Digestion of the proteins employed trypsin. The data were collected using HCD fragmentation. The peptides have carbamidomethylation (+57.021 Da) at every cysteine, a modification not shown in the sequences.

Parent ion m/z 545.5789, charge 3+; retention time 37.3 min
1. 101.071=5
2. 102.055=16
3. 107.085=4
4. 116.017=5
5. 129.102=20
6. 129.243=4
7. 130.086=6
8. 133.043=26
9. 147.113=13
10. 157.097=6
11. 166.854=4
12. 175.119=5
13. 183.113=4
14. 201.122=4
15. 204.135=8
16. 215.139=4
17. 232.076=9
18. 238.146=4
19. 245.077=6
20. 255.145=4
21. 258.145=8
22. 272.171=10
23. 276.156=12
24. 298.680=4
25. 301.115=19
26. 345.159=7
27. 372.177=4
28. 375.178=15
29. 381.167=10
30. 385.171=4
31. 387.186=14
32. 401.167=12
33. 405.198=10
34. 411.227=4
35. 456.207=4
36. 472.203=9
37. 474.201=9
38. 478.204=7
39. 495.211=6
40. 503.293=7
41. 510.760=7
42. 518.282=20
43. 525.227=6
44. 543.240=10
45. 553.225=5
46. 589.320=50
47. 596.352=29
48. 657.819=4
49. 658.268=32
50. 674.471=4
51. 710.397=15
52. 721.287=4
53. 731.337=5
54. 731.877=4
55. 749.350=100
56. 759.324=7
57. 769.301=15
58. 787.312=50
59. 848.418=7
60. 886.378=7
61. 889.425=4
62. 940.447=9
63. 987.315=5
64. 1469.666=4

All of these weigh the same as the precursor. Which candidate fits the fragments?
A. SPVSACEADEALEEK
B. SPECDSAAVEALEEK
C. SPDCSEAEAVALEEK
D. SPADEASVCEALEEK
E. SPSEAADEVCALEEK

Answer: E (SPSEAADEVCALEEK). Match counts for b and y ions: 5 for A, 5 for B, 5 for C, 6 for D and 14 for E.

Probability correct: 0.98
Fragment assignments:
- imm(E), 102.06
- y1-H2O, 129.10
- y1-NH3, 130.09
- imm(C(cam)), 133.04
- y1, 147.11
- a2, 157.10
- int. CA, 232.08
- int. DE, 245.08
- y2-H2O, 258.15
- y2, 276.16
- int. CAL, 345.16
- int. LEE, 372.18
- y6^2, 375.18
- int. PSEA, 385.17
- y3-H2O, 387.19
- b4, 401.17
- y3, 405.20
- int. PSEAA, 456.21
- b5, 472.20
- int. CALE, 474.20
- y4, 518.28
- b6-H2O, 525.23
- b6, 543.24
- y5, 589.32
- b7, 658.27
- y6-H2O, 731.34
- y6, 749.35
- b8-H2O, 769.30
- b8, 787.31
- y7, 848.42
- b9, 886.38